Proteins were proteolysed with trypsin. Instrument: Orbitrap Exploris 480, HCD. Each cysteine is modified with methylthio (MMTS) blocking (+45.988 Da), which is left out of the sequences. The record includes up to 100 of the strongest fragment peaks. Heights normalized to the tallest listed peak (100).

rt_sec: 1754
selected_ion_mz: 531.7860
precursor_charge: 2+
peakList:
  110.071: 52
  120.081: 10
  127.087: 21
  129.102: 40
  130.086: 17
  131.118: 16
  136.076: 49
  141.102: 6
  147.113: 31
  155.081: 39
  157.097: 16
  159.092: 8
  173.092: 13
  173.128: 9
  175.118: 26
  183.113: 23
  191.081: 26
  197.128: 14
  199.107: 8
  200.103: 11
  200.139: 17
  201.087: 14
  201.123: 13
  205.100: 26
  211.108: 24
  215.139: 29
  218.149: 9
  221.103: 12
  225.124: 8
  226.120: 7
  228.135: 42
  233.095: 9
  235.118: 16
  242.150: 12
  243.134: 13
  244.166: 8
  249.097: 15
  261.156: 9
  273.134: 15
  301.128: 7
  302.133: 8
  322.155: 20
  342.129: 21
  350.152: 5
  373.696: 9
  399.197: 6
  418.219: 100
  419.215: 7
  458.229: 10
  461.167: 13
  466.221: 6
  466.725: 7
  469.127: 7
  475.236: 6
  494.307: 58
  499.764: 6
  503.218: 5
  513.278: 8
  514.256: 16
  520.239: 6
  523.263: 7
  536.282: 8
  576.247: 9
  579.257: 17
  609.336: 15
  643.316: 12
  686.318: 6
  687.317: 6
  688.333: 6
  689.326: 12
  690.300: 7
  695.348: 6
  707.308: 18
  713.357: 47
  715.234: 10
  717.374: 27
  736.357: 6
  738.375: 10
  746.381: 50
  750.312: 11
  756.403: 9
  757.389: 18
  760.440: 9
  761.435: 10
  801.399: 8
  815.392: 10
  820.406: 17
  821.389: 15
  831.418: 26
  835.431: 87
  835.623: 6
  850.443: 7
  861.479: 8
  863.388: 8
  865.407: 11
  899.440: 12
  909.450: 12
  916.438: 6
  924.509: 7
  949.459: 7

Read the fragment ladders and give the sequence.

The neutral mass is 1061.557 Da for the 2+ precursor at m/z 531.7860.

y series | from C-terminus | start H2O + H+ (19.018):
y1 147.113: +128.095 = K
y ion 494.307: +347.194 = a gap (residues unknown)
y ion 609.336: +115.029 = D
y ion 738.375: +129.039 = E
y ion 835.431: +97.056 = P
y ion 949.459: +114.028 = N
Remaining mass between the last y ion and MH+: 113.11 = L/I

Start at 1.007 (a proton) and follow the b series from the N-terminus:
b2 228.135: +227.128 = possibly A + R, or L/I + N, or Q + V (order not shown)
b ion 916.438: +688.303 = a gap (residues unknown)
The last b ion falls 128.12 short of MH+ minus water, which corresponds to K

These singly charged ions give only part of the sequence: LNPED[347.194]K. Each L may be isoleucine.

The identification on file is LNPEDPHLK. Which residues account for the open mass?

347.194 Da is PHL, whose residues add up to 347.196.
Calculated mass 1061.551 Da; observed 1061.557 Da.

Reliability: 0.99
Peak identities: 110.071 [immonium H], 129.102 [y1-H2O], 130.086 [y1-NH3], 147.113 [y1], 200.139 [a2], 211.108 [b2-NH3], 228.135 [b2], 342.129 [int PED], 418.219 [y7++], 466.725 [y8-NH3++], 475.236 [y8++], 494.307 [y4], 523.263 [prec-NH3++], 609.336 [y5], 689.326 [int PEDPHL], 738.375 [y6], 835.431 [y7], 899.440 [b8-NH3], 916.438 [b8], 949.459 [y8]